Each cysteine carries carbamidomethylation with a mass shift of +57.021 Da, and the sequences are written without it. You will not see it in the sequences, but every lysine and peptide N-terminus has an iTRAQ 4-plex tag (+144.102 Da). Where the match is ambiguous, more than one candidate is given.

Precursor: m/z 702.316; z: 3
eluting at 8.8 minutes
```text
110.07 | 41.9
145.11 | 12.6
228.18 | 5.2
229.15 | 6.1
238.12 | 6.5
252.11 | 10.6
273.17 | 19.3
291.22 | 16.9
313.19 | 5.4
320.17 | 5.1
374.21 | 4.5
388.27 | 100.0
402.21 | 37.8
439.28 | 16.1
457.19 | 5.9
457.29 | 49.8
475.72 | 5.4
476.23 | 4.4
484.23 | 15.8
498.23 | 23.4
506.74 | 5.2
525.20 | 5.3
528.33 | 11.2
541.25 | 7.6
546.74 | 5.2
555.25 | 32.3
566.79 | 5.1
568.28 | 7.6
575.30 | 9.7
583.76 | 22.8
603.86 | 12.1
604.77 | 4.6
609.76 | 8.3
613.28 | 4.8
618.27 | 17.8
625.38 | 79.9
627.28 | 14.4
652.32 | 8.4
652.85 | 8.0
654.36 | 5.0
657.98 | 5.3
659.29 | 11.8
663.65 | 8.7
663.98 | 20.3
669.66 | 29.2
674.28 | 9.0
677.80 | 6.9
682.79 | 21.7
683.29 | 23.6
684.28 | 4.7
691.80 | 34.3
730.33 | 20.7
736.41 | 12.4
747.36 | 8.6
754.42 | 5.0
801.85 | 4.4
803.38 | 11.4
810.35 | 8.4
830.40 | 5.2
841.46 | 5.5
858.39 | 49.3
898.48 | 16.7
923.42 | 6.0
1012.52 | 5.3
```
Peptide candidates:
1. QEPCAQHNGSEPAS[+79.9663]PK: 0.99
Mods: phosphorylation on S14
Calculated monoisotopic mass: 2103.9289 Da
Intensity explained: 73%
Cleavages seen: 11 of 15
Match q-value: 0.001
Protein match: NAD-dependent protein deacylase sirtuin-6 (SIRT6, Q8N6T7)
Residues: 317-332
Neutral mass: 2103.926 Da
Order not shown by the fragments: P3-C4, N8-G9, P12-S14
Peak annotations:
```text
110.07 | 41.9 [Imm-H]
145.11 | 12.6 [intact tag]
228.18 | 5.2 [unassigned]
229.15 | 6.1 [y3-H3PO4++]
238.12 | 6.5 [unassigned]
252.11 | 10.6 [int HN]
273.17 | 19.3 [b1+]
291.22 | 16.9 [y1+]
313.19 | 5.4 [y5-H3PO4++]
320.17 | 5.1 [unassigned]
374.21 | 4.5 [a2+]
388.27 | 100.0 [y2+]
402.21 | 37.8 [b2+]
439.28 | 16.1 [unassigned]
457.19 | 5.9 [int PCAQ]
457.29 | 49.8 [y3-H3PO4+]
475.72 | 5.4 [unassigned]
476.23 | 4.4 [unassigned]
484.23 | 15.8 [unassigned]
498.23 | 23.4 [b7++]
506.74 | 5.2 [unassigned]
525.20 | 5.3 [unassigned]
528.33 | 11.2 [y4-H3PO4+]
541.25 | 7.6 [unassigned]
546.74 | 5.2 [b8-NH3++]
555.25 | 32.3 [unassigned]
566.79 | 5.1 [unassigned]
568.28 | 7.6 [unassigned]
575.30 | 9.7 [unassigned]
583.76 | 22.8 [b9++]
603.86 | 12.1 [unassigned]
604.77 | 4.6 [unassigned]
609.76 | 8.3 [unassigned]
613.28 | 4.8 [unassigned]
618.27 | 17.8 [b10-H2O++]
625.38 | 79.9 [y5-H3PO4+]
627.28 | 14.4 [b10++]
652.32 | 8.4 [unassigned]
652.85 | 8.0 [unassigned]
654.36 | 5.0 [unassigned]
657.98 | 5.3 [unassigned]
659.29 | 11.8 [b4+]
663.65 | 8.7 [unassigned]
663.98 | 20.3 [unassigned]
669.66 | 29.2 [precursor-H3PO4+++]
674.28 | 9.0 [unassigned]
677.80 | 6.9 [unassigned]
682.79 | 21.7 [b11-H2O++]
683.29 | 23.6 [b11-NH3++]
684.28 | 4.7 [unassigned]
691.80 | 34.3 [b11++]
730.33 | 20.7 [b5+]
736.41 | 12.4 [unassigned]
747.36 | 8.6 [unassigned]
754.42 | 5.0 [y6-H3PO4+]
801.85 | 4.4 [unassigned]
803.38 | 11.4 [y14-H3PO4++]
810.35 | 8.4 [b14-H3PO4++]
830.40 | 5.2 [a6+]
841.46 | 5.5 [unassigned]
858.39 | 49.3 [b6+]
898.48 | 16.7 [y8-H3PO4+]
923.42 | 6.0 [unassigned]
1012.52 | 5.3 [y9-H3PO4+]
```

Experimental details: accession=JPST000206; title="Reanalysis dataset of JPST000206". The sample comes from Homo sapiens. Sample conditions: strain: HCT116; material: cells; extract: IMAC phosphopeptide enrichment; itraq mix: metastatic clone (116, 117) and non-metastatic parent clone (114, 115). The protease here was trypsin. Acquisition instrument: LTQ Orbitrap Velos.